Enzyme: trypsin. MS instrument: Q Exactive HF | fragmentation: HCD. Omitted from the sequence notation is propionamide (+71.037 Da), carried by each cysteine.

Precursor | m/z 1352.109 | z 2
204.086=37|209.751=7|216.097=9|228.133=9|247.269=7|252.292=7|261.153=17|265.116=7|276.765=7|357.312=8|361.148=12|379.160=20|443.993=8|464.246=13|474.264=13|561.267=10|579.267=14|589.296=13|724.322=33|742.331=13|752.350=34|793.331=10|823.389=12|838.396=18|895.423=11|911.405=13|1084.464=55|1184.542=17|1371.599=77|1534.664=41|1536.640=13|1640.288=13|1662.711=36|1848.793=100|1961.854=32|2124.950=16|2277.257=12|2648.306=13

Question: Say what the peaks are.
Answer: 261.153 y2; 474.264 y4; 589.296 y5; 752.350 y6; 823.389 y7; 1084.464 y9; 1371.599 y12; 1534.664 y13; 1662.711 y15; 1848.793 y17; 1961.854 y18; 2124.950 y19; 265.116 b2; 379.160 b3; 579.267 b5; 742.331 b6; 361.148 b3-H2O; 561.267 b5-H2O; 724.322 b6-H2O; 838.396 b7-NH3; 895.423 b8-NH3; 216.097 internal TN; 228.133 internal NL

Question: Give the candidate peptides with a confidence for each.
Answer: YTNLSYIGEGAYGMVCSAYDNVNK (99%)

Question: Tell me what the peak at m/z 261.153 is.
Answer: m/z 261.153: y2, the last 2 residues (NK), charge 1+.

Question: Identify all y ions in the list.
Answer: y2, y4, y5, y6, y7, y9, y12, y13, y15, y17, y18 and y19.

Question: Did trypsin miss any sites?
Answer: No missed sites.